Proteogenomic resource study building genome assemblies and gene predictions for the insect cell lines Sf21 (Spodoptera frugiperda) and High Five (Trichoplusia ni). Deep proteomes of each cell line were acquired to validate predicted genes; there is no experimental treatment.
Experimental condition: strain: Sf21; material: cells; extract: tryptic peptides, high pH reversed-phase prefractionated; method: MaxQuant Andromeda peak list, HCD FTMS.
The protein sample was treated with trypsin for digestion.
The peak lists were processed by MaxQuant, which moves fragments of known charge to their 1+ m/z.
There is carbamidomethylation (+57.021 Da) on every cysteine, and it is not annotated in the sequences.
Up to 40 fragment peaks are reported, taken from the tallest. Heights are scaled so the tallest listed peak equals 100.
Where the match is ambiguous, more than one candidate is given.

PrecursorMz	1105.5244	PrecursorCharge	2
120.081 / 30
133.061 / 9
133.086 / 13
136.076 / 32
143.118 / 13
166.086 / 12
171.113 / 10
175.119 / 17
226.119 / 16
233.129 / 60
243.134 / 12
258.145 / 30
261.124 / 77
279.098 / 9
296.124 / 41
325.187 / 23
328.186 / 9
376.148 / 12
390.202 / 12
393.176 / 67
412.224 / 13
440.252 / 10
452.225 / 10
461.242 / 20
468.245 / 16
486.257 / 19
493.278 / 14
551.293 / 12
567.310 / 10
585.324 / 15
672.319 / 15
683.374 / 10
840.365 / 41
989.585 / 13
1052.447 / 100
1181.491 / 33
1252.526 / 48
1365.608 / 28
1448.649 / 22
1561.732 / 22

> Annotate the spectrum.
175.119 y1+ +R, 452.225 y3+ +NY, 551.293 y4+ +V, 840.365 y6+ +CE, 1052.447 y8+ +PD, 1181.491 y9+ +E, 1252.526 y10+ +A, 1365.608 y11+ +L, 258.145 b3+ +SGL, 486.257 b5+ +LD, 585.324 b6+ +V, 1448.649 y12-CH4SO+, 1561.732 y13-CH4SO+, 468.245 b5-H2O+, 567.310 b6-H2O+, 143.118 GL-CO internal, 171.113 GL internal, 328.186 LDV internal, 136.076 Imm-Y

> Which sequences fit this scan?
SGLLDVLM(ox)LAEPDCEVNYR
Confidence in the match: 99%